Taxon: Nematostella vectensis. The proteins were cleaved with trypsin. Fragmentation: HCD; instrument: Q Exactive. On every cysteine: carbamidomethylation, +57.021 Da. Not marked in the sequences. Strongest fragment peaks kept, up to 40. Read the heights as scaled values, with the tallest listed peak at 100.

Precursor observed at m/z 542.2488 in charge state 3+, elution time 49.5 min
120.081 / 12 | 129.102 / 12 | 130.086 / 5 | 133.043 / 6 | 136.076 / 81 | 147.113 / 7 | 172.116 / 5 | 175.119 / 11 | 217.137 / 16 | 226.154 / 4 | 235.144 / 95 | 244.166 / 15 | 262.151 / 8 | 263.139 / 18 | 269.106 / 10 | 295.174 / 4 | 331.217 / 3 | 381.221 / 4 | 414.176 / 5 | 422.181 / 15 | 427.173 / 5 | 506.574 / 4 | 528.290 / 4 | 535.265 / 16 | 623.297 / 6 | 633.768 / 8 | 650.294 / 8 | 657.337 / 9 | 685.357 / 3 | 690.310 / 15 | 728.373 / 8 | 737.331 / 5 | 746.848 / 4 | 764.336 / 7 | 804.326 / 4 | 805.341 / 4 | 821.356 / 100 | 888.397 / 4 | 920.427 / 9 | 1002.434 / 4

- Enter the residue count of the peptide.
  Peptide length = 14 residues.

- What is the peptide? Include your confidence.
  #1 MHTGPVNCAEFHPK (prob. 99%)

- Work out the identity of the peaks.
  244.17 y2, 120.08 F immonium, 129.10 y1-18, 269.11 b2, 657.34 y5, 728.37 y6, 147.11 y1, 623.30 b6, 133.04 C(cam) immonium, 427.17 b4, 130.09 y1-17, 737.33 b7, 888.40 y7, 1002.43 y8, 226.15 y2-18, 528.29 y4, 381.22 y3